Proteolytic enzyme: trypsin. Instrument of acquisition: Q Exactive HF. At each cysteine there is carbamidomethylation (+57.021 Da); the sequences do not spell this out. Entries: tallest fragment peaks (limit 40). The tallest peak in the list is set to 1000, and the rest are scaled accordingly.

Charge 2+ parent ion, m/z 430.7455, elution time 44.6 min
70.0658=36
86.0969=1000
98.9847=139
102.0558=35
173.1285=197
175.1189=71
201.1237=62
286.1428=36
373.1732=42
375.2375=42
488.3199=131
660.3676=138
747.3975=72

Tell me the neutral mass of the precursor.
859.476 Da, which is the difference m/z − 1.00728 multiplied by 2.

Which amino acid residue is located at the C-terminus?
Arginine [R].

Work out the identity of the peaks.
m/z 86.0969: L/I immonium
m/z 173.1285: a2
m/z 175.1189: y1
m/z 201.1237: b2
m/z 286.1428: int(GDI)
m/z 373.1732: b4
m/z 375.2375: y3
m/z 488.3199: y4
m/z 660.3676: y6
m/z 747.3975: y7

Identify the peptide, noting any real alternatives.
LSGDIISR
How sure: almost certain
Alternative assignments: nothing close

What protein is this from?
UDP-galactopyranose mutase (MLI01_16910, A0A4Y4B591, Microbacterium maritypicum), residues 170 to 177 (other genes whose proteins hold it: 1).

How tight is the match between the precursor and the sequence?
Against the calculated m/z of 430.7454, the error is +0.1 ppm.

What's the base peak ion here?
The m/z 86.0969 peak is L/I immonium, meaning the immonium ion of leucine or isoleucine.